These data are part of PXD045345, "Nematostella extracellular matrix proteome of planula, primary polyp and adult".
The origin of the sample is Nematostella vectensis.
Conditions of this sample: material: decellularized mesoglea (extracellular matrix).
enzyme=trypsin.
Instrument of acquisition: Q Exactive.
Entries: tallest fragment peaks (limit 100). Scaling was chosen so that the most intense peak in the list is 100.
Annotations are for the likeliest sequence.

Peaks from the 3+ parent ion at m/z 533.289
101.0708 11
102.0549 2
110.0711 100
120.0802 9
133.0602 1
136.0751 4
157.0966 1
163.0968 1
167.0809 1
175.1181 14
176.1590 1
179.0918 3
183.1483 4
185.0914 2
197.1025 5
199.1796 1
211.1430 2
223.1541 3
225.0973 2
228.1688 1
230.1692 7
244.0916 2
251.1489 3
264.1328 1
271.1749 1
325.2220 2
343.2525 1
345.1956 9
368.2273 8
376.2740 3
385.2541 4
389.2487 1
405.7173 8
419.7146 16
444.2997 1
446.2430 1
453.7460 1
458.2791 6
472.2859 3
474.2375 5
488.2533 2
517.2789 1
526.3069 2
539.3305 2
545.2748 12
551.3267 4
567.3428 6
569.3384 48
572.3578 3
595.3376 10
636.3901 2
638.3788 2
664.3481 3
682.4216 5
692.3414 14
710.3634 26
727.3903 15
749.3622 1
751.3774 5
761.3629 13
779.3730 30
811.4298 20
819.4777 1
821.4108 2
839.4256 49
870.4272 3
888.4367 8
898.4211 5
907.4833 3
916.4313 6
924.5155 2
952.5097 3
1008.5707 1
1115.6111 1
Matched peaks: imm E at 102.0549, imm H at 110.0711, imm F at 120.0802, internal PS-CO at 157.0966, internal PS-H2O at 167.0809, y1 at 175.1181, internal LP-CO at 183.1483, internal PS at 185.0914, internal SH-CO at 197.1025, internal LP at 211.1430, internal HL-CO at 223.1541, internal SH at 225.0973, tag ion at 230.1692, internal HL at 251.1489, y2-NH3 at 271.1749, b1 at 345.1956, y3-NH3 at 368.2273, y3 at 385.2541, a2 at 446.2430, y4 at 472.2859, b2 at 474.2375, a3 at 517.2789, b3 at 545.2748, y5-H2O at 551.3267, y5 at 569.3384, a4 at 664.3481, y6 at 682.4216, b4 at 692.3414, a5 at 751.3774, b5-H2O at 761.3629, b5 at 779.3730, y7 at 819.4777, a6 at 888.4367, b6-H2O at 898.4211, b6 at 916.4313
Proposed sequence: (tmt)-DEAFSHLPSPIR
Probability correct: 0.99
Modified residues: a TMT 6/10/11-plex tag on the N-terminus | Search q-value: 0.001